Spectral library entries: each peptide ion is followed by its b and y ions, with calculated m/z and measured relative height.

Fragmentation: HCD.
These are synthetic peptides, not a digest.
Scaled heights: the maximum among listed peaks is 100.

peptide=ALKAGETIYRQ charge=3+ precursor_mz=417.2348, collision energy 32
147.076 = 4.0 (y1)
185.128 = 6.0 (b2)
233.624 = 2.0 (y3^2)
303.178 = 9.0 (y2)
313.223 = 2.0 (b3)
384.261 = 4.0 (b4)
441.282 = 2.0 (b5)
466.241 = 100.0 (y3)
469.241 = 9.0 (y8^2)
533.288 = 7.0 (y9^2)
552.314 = 2.0 (b10^2)
570.325 = 7.0 (b6)
579.325 = 21.0 (y4)
671.372 = 9.0 (b7)
680.373 = 7.0 (y5)
809.415 = 1.0 (y6)
866.437 = 4.0 (y7)
937.474 = 7.0 (y8)

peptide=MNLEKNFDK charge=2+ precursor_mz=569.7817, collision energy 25
147.113 = 33.0 (y1)
246.091 = 100.0 (b2)
262.140 = 16.0 (y2)
359.175 = 25.0 (b3)
409.208 = 9.0 (y3)
447.240 = 29.0 (y7^2)
488.217 = 15.0 (b4)
496.729 = 4.0 (b8^2)
504.261 = 82.0 (y8^2)
523.251 = 24.0 (y4)
616.312 = 2.0 (b5)
651.346 = 32.0 (y5)
730.355 = 5.0 (b6)
780.389 = 47.0 (y6)
877.424 = 7.0 (b7)
893.473 = 62.0 (y7)
992.451 = 24.0 (b8)
1007.516 = 26.0 (y8)

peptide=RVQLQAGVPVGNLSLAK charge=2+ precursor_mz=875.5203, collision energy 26
147.113 = 8.0 (y1)
218.150 = 17.0 (y2)
331.234 = 9.0 (y3)
384.235 = 2.0 (b3)
418.266 = 15.0 (y4)
426.756 = 2.0 (b8^2)
475.283 = 2.0 (b9^2)
497.319 = 3.0 (b4)
524.817 = 1.0 (b10^2)
531.350 = 4.0 (y5)
553.327 = 2.0 (b11^2)
610.349 = 7.0 (b12^2)
625.378 = 7.0 (b5)
645.393 = 3.0 (y6)
666.891 = 22.0 (b13^2)
696.415 = 7.0 (b6)
702.414 = 9.0 (y7)
710.407 = 9.0 (b14^2)
753.437 = 5.0 (b7)
766.949 = 4.0 (b15^2)
802.468 = 9.0 (b16^2)
852.505 = 100.0 (b8)
898.536 = 41.0 (y9)
997.604 = 1.0 (y10)
1048.626 = 15.0 (b10)
1054.625 = 3.0 (y11)
1105.648 = 6.0 (b11)
1125.663 = 2.0 (y12)
1219.691 = 10.0 (b12)
1332.775 = 11.0 (b13)
1419.807 = 10.0 (b14)
1532.891 = 14.0 (b15)
1603.928 = 10.0 (b16)

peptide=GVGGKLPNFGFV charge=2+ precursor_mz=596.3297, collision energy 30
118.086 = 19.0 (y1)
157.097 = 44.0 (b2)
265.155 = 41.0 (y2)
435.745 = 10.0 (b9^2)
464.256 = 21.0 (b10^2)
512.319 = 24.0 (b6)
680.340 = 27.0 (y6)
723.415 = 19.0 (b8)
870.483 = 12.0 (b9)
927.505 = 100.0 (b10)
1035.562 = 49.0 (y10)
1074.573 = 14.0 (b11)

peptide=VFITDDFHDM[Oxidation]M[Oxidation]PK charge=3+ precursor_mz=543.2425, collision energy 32
147.113 = 6.6 (y1)
244.166 = 46.1 (y2)
247.144 = 80.2 (b2)
391.201 = 6.6 (y3)
395.665 = 19.8 (y6^2)
469.199 = 23.1 (y7^2)
526.712 = 23.1 (y8^2)
538.236 = 25.3 (y4)
584.226 = 30.8 (y9^2)
634.750 = 100.0 (y10^2)
653.263 = 28.6 (y5)
691.292 = 81.3 (y11^2)
764.826 = 23.1 (y12^2)
790.322 = 31.9 (y6)
937.391 = 12.1 (y7)
1052.418 = 7.7 (y8)
1167.445 = 15.4 (y9)
1268.492 = 14.3 (y10)

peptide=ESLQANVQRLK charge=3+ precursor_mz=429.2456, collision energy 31
147.113 = 10.2 (y1)
217.082 = 6.8 (b2)
260.197 = 5.1 (y2)
322.216 = 11.9 (y5^2)
379.238 = 22.0 (y6^2)
414.756 = 100.0 (y7^2)
416.298 = 13.6 (y3)
478.785 = 62.7 (y8^2)
535.327 = 22.0 (y9^2)
544.357 = 42.4 (y4)
578.844 = 11.9 (y10^2)
643.425 = 20.3 (y5)
757.468 = 16.9 (y6)
828.505 = 16.9 (y7)
956.564 = 3.4 (y8)

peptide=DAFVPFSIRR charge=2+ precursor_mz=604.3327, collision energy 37
175.119 = 48.0 (y1)
187.071 = 38.0 (b2)
331.220 = 3.0 (y2)
334.140 = 79.0 (b3)
339.706 = 1.0 (y5^2)
388.232 = 100.0 (y6^2)
433.208 = 3.0 (b4)
437.767 = 17.0 (y7^2)
444.304 = 2.0 (y3)
511.301 = 8.0 (y8^2)
531.336 = 7.0 (y4)
546.819 = 46.0 (y9^2)
678.405 = 8.0 (y5)
775.457 = 90.0 (y6)
874.526 = 7.0 (y7)
1021.594 = 2.0 (y8)
1033.547 = 3.0 (b9)

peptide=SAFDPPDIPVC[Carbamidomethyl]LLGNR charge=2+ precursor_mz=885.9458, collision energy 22
159.076 = 2.0 (b2)
306.145 = 1.0 (b3)
346.183 = 3.0 (y3)
421.172 = 6.0 (b4)
459.267 = 1.0 (y4)
518.225 = 3.0 (b5)
675.864 = 100.0 (y12^2)
730.304 = 1.0 (b7)
732.382 = 2.0 (y6)
733.377 = 11.0 (y13^2)
806.911 = 4.0 (y14^2)
843.388 = 15.0 (b8)
928.503 = 20.0 (y8)
1041.587 = 2.0 (y9)
1253.667 = 5.0 (y11)
1350.720 = 7.0 (y12)

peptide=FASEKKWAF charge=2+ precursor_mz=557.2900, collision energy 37
166.086 = 100.0 (y1)
219.113 = 96.0 (b2)
237.123 = 37.0 (y2)
306.145 = 16.0 (b3)
340.200 = 5.0 (y5^2)
404.721 = 3.0 (y6^2)
423.203 = 8.0 (y3)
435.187 = 6.0 (b4)
439.232 = 10.0 (b7^2)
448.237 = 56.0 (y7^2)
474.751 = 17.0 (b8^2)
483.756 = 46.0 (y8^2)
551.298 = 50.0 (y4)
563.282 = 5.0 (b5)
679.393 = 41.0 (y5)
691.377 = 15.0 (b6)
808.435 = 15.0 (y6)
877.457 = 18.0 (b7)
895.467 = 35.0 (y7)
948.494 = 8.0 (b8)
966.504 = 15.0 (y8)

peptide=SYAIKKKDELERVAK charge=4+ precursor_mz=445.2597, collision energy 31
147.113 = 15.0 (y1)
159.113 = 1.0 (y3^2)
218.150 = 4.0 (y2)
237.163 = 2.0 (y4^2)
251.103 = 15.0 (b2)
317.218 = 1.0 (y3)
322.140 = 4.0 (b3)
346.211 = 1.0 (b6^2)
358.227 = 3.0 (y6^2)
363.208 = 2.0 (y9^3)
405.907 = 2.0 (y10^3)
422.748 = 7.0 (y7^2)
448.605 = 16.0 (y11^3)
473.319 = 2.0 (y4)
480.261 = 5.0 (y8^2)
486.300 = 19.0 (y12^3)
487.940 = 1.0 (b12^3)
509.979 = 100.0 (y13^3)
544.309 = 11.0 (y9^2)
544.642 = 2.0 (b14^3)
564.333 = 15.0 (y14^3)
602.362 = 5.0 (y5)
608.356 = 21.0 (y10^2)
672.404 = 24.0 (y11^2)
691.414 = 5.0 (b6)
715.446 = 3.0 (y6)
728.946 = 4.0 (y12^2)
764.464 = 2.0 (y13^2)
844.489 = 2.0 (y7)
959.516 = 3.0 (y8)
1087.611 = 2.0 (y9)

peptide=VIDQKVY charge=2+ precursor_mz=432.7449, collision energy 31
182.081 = 51.5 (y1)
213.160 = 75.8 (b2)
281.150 = 15.1 (y2)
328.187 = 6.1 (b3)
409.245 = 100.0 (y3)
537.303 = 45.5 (y4)
584.340 = 90.9 (b5)
652.330 = 81.8 (y5)
683.409 = 21.2 (b6)
765.414 = 33.3 (y6)

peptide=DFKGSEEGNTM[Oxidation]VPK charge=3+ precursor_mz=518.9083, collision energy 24
147.113 = 16.0 (y1)
244.166 = 100.0 (y2)
263.103 = 19.0 (b2)
296.162 = 10.0 (y5^2)
332.650 = 16.0 (b6^2)
343.234 = 19.0 (y3)
353.184 = 13.0 (y6^2)
381.694 = 8.0 (y7^2)
391.198 = 3.0 (b3)
397.172 = 34.0 (b7^2)
425.682 = 8.0 (b8^2)
446.216 = 4.0 (y8^2)
448.219 = 5.0 (b4)
482.704 = 8.0 (b9^2)
490.269 = 32.0 (y4)
533.228 = 12.0 (b10^2)
535.251 = 15.0 (b5)
591.317 = 66.0 (y5)
606.745 = 11.0 (b11^2)
646.811 = 25.0 (y12^2)
656.280 = 3.0 (b12^2)
664.294 = 73.0 (b6)
704.806 = 4.0 (b13^2)
705.360 = 42.0 (y6)
720.345 = 2.0 (y13^2)
762.381 = 63.0 (y7)
793.336 = 29.0 (b7)
850.358 = 21.0 (b8)
891.424 = 8.0 (y8)
964.401 = 10.0 (b9)
1065.448 = 3.0 (b10)
1212.484 = 4.0 (b11)